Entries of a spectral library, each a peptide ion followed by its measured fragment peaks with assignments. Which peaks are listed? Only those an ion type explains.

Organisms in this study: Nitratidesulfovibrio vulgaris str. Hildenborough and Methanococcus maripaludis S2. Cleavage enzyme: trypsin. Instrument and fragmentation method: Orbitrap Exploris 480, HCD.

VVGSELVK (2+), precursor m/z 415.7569
> 129.10 | 6 = y1-H2O
> 130.09 | 3 = y1-NH3
> 147.11 | 7 = y1
> 171.15 | 65 = a2
> 185.17 | 2 = int(LV-CO)
> 199.14 | 13 = b2
> 213.16 | 2 = int(LV)
> 243.14 | 2 = int(EL)
> 246.18 | 9 = y2
> 256.09 | 5 = int(GSE-H2O)
> 274.10 | 10 = int(GSE)
> 359.27 | 4 = y3
> 366.22 | 2 = y7++
> 373.17 | 2 = int(VGSE)
> 387.19 | 18 = int(GSEL)
> 488.31 | 2 = y4
> 575.34 | 3 = y5
> 585.32 | 2 = b6
> 614.35 | 2 = y6-H2O
> 632.36 | 100 = y6
> 731.43 | 35 = y7
Estimated probability: 99%

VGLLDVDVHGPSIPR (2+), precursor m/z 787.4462
> 110.07 | 14 = immonium H
> 129.10 | 47 = a2
> 175.12 | 21 = y1
> 270.18 | 42 = b3
> 272.17 | 33 = y2
> 399.23 | 11 = int(GLLD)
> 498.29 | 26 = b5
> 538.80 | 17 = y10++
> 569.35 | 36 = y5
> 596.31 | 18 = y11++
> 626.36 | 100 = y6
> 652.85 | 30 = y12++
> 709.40 | 17 = y13++
> 712.39 | 26 = b7
> 737.91 | 30 = y14++
> 763.43 | 93 = y7
> 778.44 | 19 = p-H2O++
> 862.49 | 48 = y8
> 948.52 | 25 = b9
> 977.52 | 83 = y9
> 1005.54 | 14 = b10
> 1076.59 | 39 = y10
> 1191.62 | 76 = y11
> 1304.70 | 22 = y12
Estimated probability: 99%

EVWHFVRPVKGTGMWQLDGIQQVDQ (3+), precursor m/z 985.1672
> 101.07 | 38 = immonium Q
> 110.07 | 36 = immonium H
> 130.05 | 26 = y1-NH3
> 147.08 | 67 = y1
> 159.09 | 31 = immonium W
> 201.12 | 18 = a2
> 244.09 | 16 = y2-H2O
> 245.08 | 21 = y2-NH3
> 257.12 | 19 = int(QQ)
> 262.10 | 100 = y2
> 343.16 | 15 = y3-H2O
> 361.17 | 17 = y3
> 471.22 | 27 = y4-H2O
> 489.23 | 16 = y4
> 552.26 | 17 = b4
> 699.33 | 16 = b5
> 954.50 | 19 = b7
> 970.00 | 28 = b16++
> 970.50 | 37 = b16++ isotope
> 1026.55 | 29 = b17++
> 1084.06 | 47 = b18++
> 1112.57 | 48 = b19++
> 1160.11 | 20 = b20-H2O++
> 1169.11 | 68 = b20++
> 1233.14 | 65 = b21++
> 1288.66 | 24 = b22-NH3++
> 1297.18 | 42 = b22++
> 1346.71 | 22 = b23++
Estimated probability: 98%

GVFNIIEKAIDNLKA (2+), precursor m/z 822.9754
> 120.08 | 34 = immonium F
> 129.10 | 100 = a2
> 157.10 | 8 = b2
> 218.15 | 32 = y2
> 262.12 | 27 = int(FN)
> 304.17 | 14 = b3
> 418.21 | 26 = b4
> 445.28 | 14 = y4
> 503.30 | 16 = a5
> 514.27 | 17 = b5-NH3
> 531.29 | 24 = b5
> 560.30 | 15 = y5
> 655.38 | 8 = y6-H2O
> 671.39 | 12 = y12++
> 673.39 | 10 = y6
> 744.43 | 17 = y7
> 744.92 | 22 = y13++
> 814.46 | 13 = p-NH3++
> 872.53 | 21 = y8
> 972.55 | 15 = b9
> 1001.56 | 30 = y9
> 1085.63 | 11 = b10
> 1114.65 | 57 = y10
> 1200.67 | 18 = b11
> 1227.74 | 12 = y11
> 1314.71 | 12 = b12
> 1341.78 | 9 = y12
Estimated probability: 99%